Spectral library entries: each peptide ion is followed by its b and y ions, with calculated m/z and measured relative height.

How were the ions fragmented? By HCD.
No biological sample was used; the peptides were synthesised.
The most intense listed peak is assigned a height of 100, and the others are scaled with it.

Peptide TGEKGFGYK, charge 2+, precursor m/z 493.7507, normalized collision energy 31
> 147.113 / 100 "y1"
> 159.076 / 72 "b2"
> 288.119 / 16 "b3"
> 310.176 / 14 "y2"
> 350.195 / 10 "y6 2+"
> 367.198 / 14 "y3"
> 443.227 / 60 "y8 2+"
> 473.235 / 12 "b5"
> 514.266 / 6 "y4"
> 571.287 / 48 "y5"
> 620.304 / 6 "b6"
> 677.325 / 20 "b7"
> 699.382 / 30 "y6"
> 828.425 / 18 "y7"
> 840.389 / 17 "b8"
> 885.446 / 12 "y8"

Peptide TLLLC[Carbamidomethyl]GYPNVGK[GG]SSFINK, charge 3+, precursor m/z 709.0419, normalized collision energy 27
> 147.113 / 6 "y1"
> 215.139 / 94 "b2"
> 261.156 / 22 "y2"
> 328.223 / 58 "b3"
> 374.240 / 7 "y3"
> 441.307 / 9 "b4"
> 469.259 / 3 "y7 2+"
> 497.769 / 8 "y8 2+"
> 521.308 / 4 "y4"
> 547.304 / 4 "y9 2+"
> 601.338 / 2 "b5"
> 604.325 / 2 "y10 2+"
> 608.340 / 9 "y5"
> 652.852 / 100 "y11 2+"
> 658.359 / 2 "b6"
> 695.372 / 23 "y6"
> 734.383 / 18 "y12 2+"
> 762.894 / 25 "y13 2+"
> 821.423 / 8 "b7"
> 842.909 / 84 "y14 2+"
> 899.451 / 58 "y15 2+"
> 918.475 / 3 "b8"
> 937.510 / 8 "y7"
> 955.993 / 37 "y16 2+"
> 994.532 / 38 "y8"
> 1032.518 / 2 "b9"
> 1093.600 / 7 "y9"
> 1207.643 / 5 "y10"
> 1304.696 / 59 "y11"
> 1467.759 / 1 "y12"
> 1524.781 / 5 "y13"

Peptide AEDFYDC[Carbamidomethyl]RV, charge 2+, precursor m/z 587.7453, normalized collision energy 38
> 118.086 / 1 "y1"
> 201.087 / 46 "b2"
> 274.187 / 5 "y2"
> 316.114 / 32 "b3"
> 434.218 / 100 "y3"
> 549.245 / 34 "y4"
> 712.308 / 43 "y5"
> 859.377 / 34 "y6"
> 974.404 / 39 "y7"

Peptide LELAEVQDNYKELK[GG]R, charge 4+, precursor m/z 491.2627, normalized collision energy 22
> 175.119 / 4 "y1"
> 243.134 / 34 "b2"
> 355.533 / 1 "y7 3+"
> 356.218 / 13 "b3"
> 393.875 / 1 "y8 3+"
> 394.243 / 3 "y5 2+"
> 417.257 / 5 "y2"
> 427.255 / 16 "b4"
> 436.562 / 11 "y9 3+"
> 469.584 / 11 "y10 3+"
> 475.775 / 10 "y6 2+"
> 530.341 / 3 "y3"
> 532.796 / 18 "y7 2+"
> 536.278 / 6 "y12 3+"
> 556.298 / 50 "b5"
> 573.972 / 25 "y13 3+"
> 590.309 / 95 "y8 2+"
> 616.987 / 4 "y14 3+"
> 652.330 / 5 "b11 2+"
> 654.339 / 100 "y9 2+"
> 659.383 / 6 "y4"
> 703.873 / 24 "y10 2+"
> 768.394 / 26 "y11 2+"
> 803.913 / 12 "y12 2+"

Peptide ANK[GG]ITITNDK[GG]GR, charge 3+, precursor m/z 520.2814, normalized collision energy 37
> 175.119 / 23 "y1"
> 186.087 / 9 "b2"
> 232.140 / 29 "y2"
> 428.225 / 25 "b3"
> 474.278 / 54 "y3"
> 541.309 / 15 "b4"
> 589.305 / 46 "y4"
> 642.357 / 20 "b5"
> 703.348 / 89 "y5"
> 804.396 / 100 "y6"
> 917.480 / 18 "y7"
> 1018.528 / 28 "y8"

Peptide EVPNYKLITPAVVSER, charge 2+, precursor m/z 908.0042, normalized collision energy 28
> 175.119 / 3 "y1"
> 229.118 / 2 "b2"
> 391.194 / 2 "y3"
> 490.262 / 2 "y4"
> 603.277 / 4 "b5"
> 606.869 / 3 "y11 2+"
> 688.401 / 4 "y12 2+"
> 745.422 / 2 "y13 2+"
> 757.420 / 20 "y7"
> 793.949 / 100 "y14 2+"
> 843.483 / 7 "y15 2+"
> 844.456 / 6 "b7"
> 858.468 / 27 "y8"
> 957.540 / 4 "b8"
> 971.552 / 25 "y9"
> 1058.588 / 1 "b9"
> 1084.636 / 27 "y10"
> 1212.731 / 10 "y11"
> 1375.794 / 3 "y12"
> 1489.837 / 1 "y13"
> 1586.890 / 2 "y14"